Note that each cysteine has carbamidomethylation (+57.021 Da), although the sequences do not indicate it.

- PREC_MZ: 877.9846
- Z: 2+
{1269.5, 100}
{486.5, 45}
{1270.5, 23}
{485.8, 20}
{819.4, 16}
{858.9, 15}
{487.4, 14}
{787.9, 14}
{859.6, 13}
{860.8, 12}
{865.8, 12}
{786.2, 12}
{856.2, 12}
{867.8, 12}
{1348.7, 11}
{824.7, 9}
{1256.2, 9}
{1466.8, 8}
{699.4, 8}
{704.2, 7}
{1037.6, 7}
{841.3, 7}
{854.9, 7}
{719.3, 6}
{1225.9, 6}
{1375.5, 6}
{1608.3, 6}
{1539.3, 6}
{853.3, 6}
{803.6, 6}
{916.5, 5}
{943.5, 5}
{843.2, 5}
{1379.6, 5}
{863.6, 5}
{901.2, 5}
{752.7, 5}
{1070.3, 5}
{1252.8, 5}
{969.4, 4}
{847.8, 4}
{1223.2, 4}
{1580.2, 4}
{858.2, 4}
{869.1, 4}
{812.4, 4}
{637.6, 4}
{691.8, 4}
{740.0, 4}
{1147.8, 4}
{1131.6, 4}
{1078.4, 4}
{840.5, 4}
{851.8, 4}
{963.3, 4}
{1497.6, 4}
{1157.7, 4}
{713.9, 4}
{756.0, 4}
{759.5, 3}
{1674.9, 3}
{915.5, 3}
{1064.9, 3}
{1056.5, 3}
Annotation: y4 at 486.5, y7 at 786.2, y8 at 915.5, b8 at 840.5, b9 at 969.4, b10 at 1056.5, b12 at 1269.5, y15-H2O++ at 819.4, b13-H2O at 1348.7, a8 at 812.4, y4 iso1 at 487.4, b12 iso1 at 1270.5
Leading candidate: VAQSLVELESNVPELK (0.90)
Modified residues: none | Calculated monoisotopic mass: 1753.9462 Da | Error: +4.8 ppm | Share of listed intensity explained: 42% | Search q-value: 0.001 | Order not shown by the fragments: V1-L8, N11-V12, P13-K16

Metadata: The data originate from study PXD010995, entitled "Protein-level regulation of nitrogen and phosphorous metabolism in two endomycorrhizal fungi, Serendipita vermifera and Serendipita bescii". Taxon: Serendipita vermifera MAFF 305830. Experimental condition: method: 2D LC-MS/MS, LTQ Orbitrap. The enzyme used for digestion was trypsin. The fragment scans are low resolution (about ±0.5 m/z).